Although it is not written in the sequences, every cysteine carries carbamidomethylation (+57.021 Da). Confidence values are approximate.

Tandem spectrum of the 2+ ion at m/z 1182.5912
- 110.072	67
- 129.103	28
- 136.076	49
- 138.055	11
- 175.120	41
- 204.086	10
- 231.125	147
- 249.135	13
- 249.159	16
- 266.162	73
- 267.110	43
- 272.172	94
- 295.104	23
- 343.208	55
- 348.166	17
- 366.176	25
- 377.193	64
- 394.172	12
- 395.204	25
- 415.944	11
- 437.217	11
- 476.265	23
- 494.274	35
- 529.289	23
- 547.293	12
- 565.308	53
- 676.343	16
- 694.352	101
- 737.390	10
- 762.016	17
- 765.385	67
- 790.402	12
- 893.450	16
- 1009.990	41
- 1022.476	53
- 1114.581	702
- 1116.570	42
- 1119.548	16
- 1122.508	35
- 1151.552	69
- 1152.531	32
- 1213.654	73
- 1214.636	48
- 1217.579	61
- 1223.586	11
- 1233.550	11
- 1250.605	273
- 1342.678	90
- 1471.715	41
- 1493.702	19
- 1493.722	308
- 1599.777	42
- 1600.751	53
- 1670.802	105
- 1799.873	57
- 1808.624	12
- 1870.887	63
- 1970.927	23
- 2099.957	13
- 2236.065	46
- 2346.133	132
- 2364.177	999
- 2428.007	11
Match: KHEVAEAQEEVPGGINFWAPR
Assignment confidence: 0.99
Modified residues: none | Formula: C106H158N30O32 | Calculated monoisotopic mass: 2363.1658 Da | Mass error: +0.8 ppm | Share of listed intensity explained: 75% | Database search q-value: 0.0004 | Taxon: Trypanosoma brucei
Peak identities:
ion	m/z
imm. H	110.072
y1	175.120
b2-NH3	249.135
b2	266.162
HE internal	267.110
y2	272.172
y3	343.208
HEV-H2O internal	348.166
HEV internal	366.176
b3-H2O	377.193
b3	395.204
HEVA internal	437.217
b4-H2O	476.265
b4	494.274
y4	529.289
b5-H2O	547.293
b5	565.308
b6-H2O	676.343
b6	694.352
a7	737.390
b7	765.385
y6	790.402
b8	893.450
b9	1022.476
y10	1114.581
b10	1151.552
y11	1213.654
b11	1250.605
y12	1342.678
y13	1471.715
y14	1599.777
y15	1670.802
y16	1799.873
y17	1870.887
y20	2236.065
precursor	2364.177

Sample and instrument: The sample was obtained from Trypanosoma brucei. Protein digestion was performed with trypsin. MS used: Q Exactive. Processing: isotope clusters collapsed and converted to charge 1; other peaks left as measured.